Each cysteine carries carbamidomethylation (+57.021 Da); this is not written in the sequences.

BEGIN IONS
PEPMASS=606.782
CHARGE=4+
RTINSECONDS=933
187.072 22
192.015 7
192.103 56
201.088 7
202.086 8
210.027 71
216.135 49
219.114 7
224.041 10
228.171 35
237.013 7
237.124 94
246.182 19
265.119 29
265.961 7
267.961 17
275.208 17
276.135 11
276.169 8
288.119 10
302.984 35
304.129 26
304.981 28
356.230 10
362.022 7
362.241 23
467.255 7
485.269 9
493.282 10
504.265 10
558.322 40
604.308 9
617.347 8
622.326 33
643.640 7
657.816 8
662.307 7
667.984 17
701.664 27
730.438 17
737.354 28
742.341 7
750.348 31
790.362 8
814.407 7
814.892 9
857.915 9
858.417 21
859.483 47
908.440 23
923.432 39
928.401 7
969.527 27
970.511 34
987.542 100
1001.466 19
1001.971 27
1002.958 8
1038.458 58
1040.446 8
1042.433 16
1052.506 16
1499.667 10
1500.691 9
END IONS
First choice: GTYTGETSKGEFKDWDEMSKK
Match confidence: 99%
Modified residues: none
Elemental formula: C105H158N26O38S
Theoretical neutral mass: 2423.0951 Da
Cleavages seen: 13 of 20
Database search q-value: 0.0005
Precursor neutral mass: 2423.099 Da
Explained peaks:
m/z 275.21: y2
m/z 288.12: internal TGE
m/z 304.13: b3-H2O
m/z 362.24: y3
m/z 493.28: y4
m/z 604.31: y5-H2O
m/z 622.33: y5
m/z 667.98: y17+++
m/z 701.66: y18+++
m/z 737.35: y6
m/z 742.34: b14-H2O++
m/z 750.35: y12++
m/z 814.41: y13++
m/z 857.92: y14++
m/z 908.44: y15++
m/z 923.43: y7
m/z 1001.47: y17++
m/z 1001.97: y17++ 13C
m/z 1038.46: y8

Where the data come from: Protein digestion was performed with trypsin. Recorded with HCD fragmentation (instrument: Q Exactive HF).